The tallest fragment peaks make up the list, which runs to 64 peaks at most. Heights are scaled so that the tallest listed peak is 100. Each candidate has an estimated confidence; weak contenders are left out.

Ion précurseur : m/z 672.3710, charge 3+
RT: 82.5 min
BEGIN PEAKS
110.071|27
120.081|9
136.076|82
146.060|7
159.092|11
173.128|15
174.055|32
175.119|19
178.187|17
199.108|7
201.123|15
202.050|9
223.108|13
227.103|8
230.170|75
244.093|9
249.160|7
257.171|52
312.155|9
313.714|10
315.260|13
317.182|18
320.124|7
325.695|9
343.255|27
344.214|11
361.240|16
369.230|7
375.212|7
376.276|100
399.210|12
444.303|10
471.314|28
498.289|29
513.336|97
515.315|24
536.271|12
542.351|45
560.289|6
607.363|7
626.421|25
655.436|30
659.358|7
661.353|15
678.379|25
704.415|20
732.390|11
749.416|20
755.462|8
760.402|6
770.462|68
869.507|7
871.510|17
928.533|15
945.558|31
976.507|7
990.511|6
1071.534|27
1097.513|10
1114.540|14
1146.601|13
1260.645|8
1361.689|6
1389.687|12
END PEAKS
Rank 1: [TMT6plex]-LQALDTGW[Dioxidation]NELHK[TMT6plex] (90%)
Mods: a TMT 6/10/11-plex tag on the N-terminus, dioxidation on W8 and a TMT 6/10/11-plex tag on K13; Precursor error: +1.1 ppm; Intensity explained: 54%; Cleavages seen: 12 of 12; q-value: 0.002; Source protein: Spectrin beta chain, non-erythrocytic 1 (SPTBN1, Q01082); Precursor neutral mass: 2014.091 Da; Residues the ladder does not order: none
Fragment annotation:
BEGIN PEAKS
110.071|27 "Imm-H"
120.081|9 "unknown"
136.076|82 "unknown"
146.060|7 "unknown"
159.092|11 "Imm-W"
173.128|15 "unknown"
174.055|32 "unknown"
175.119|19 "unknown"
178.187|17 "unknown"
199.108|7 "unknown"
201.123|15 "unknown"
202.050|9 "unknown"
223.108|13 "unknown"
227.103|8 "unknown"
230.170|75 "cleaved tag"
244.093|9 "NE internal"
249.160|7 "unknown"
257.171|52 "y2^2"
312.155|9 "unknown"
313.714|10 "y3^2"
315.260|13 "a1"
317.182|18 "unknown"
320.124|7 "unknown"
325.695|9 "unknown"
343.255|27 "b1"
344.214|11 "unknown"
361.240|16 "unknown"
369.230|7 "y4-18^2"
375.212|7 "unknown"
376.276|100 "y1"
399.210|12 "unknown"
444.303|10 "unknown"
471.314|28 "b2"
498.289|29 "unknown"
513.336|97 "y2"
515.315|24 "unknown"
536.271|12 "unknown"
542.351|45 "b3"
560.289|6 "unknown"
607.363|7 "unknown"
626.421|25 "y3"
655.436|30 "b4"
659.358|7 "unknown"
661.353|15 "unknown"
678.379|25 "unknown"
704.415|20 "unknown"
732.390|11 "unknown"
749.416|20 "unknown"
755.462|8 "y4"
760.402|6 "unknown"
770.462|68 "b5"
869.507|7 "y5"
871.510|17 "b6"
928.533|15 "b7"
945.558|31 "unknown"
976.507|7 "unknown"
990.511|6 "unknown"
1071.534|27 "unknown"
1097.513|10 "unknown"
1114.540|14 "unknown"
1146.601|13 "b8"
1260.645|8 "b9"
1361.689|6 "a10"
1389.687|12 "b10"
END PEAKS

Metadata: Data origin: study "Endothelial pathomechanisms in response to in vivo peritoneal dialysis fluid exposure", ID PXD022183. The analysed material came from Homo sapiens. Proteins were proteolysed with trypsin. The peptide ions were fragmented by HCD; the mass spectrometer was Q Exactive.